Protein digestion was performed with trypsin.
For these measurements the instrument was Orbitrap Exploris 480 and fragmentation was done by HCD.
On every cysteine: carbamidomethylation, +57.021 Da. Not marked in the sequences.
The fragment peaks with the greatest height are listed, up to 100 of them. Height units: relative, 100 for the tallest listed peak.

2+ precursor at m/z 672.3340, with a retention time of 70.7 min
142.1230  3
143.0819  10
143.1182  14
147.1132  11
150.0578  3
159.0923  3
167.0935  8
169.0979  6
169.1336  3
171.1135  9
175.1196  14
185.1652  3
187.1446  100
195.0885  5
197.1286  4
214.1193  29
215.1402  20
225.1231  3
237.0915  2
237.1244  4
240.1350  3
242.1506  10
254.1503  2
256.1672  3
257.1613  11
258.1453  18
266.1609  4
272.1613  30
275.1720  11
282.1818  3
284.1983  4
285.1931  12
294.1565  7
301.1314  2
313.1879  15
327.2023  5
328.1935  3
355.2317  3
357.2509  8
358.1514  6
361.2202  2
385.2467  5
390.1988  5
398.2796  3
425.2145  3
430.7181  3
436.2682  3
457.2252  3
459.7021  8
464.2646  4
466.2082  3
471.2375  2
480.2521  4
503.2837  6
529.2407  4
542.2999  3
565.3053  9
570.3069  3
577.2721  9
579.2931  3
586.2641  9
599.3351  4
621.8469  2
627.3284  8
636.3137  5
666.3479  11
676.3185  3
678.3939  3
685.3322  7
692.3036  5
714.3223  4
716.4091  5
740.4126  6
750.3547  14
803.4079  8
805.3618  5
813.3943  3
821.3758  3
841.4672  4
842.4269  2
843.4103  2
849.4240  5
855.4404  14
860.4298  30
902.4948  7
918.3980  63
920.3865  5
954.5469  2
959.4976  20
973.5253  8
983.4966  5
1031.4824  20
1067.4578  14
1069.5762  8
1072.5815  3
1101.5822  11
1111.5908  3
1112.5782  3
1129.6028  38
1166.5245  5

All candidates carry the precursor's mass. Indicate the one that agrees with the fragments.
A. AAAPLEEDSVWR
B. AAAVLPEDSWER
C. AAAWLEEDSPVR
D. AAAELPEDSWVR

(B)

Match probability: 99%
Marked peaks: 918.3980 -> y7 | 214.1193 -> b3 | 1031.4824 -> y8 | 313.1879 -> b4 | 175.1196 -> y1 | 285.1931 -> a4 | 143.0819 -> b2 | 242.1506 -> internal AAV | 577.2721 -> y4 | 459.7021 -> y7^2+ | 692.3036 -> y5 | 284.1983 -> internal AVL | 159.0923 -> Imm-W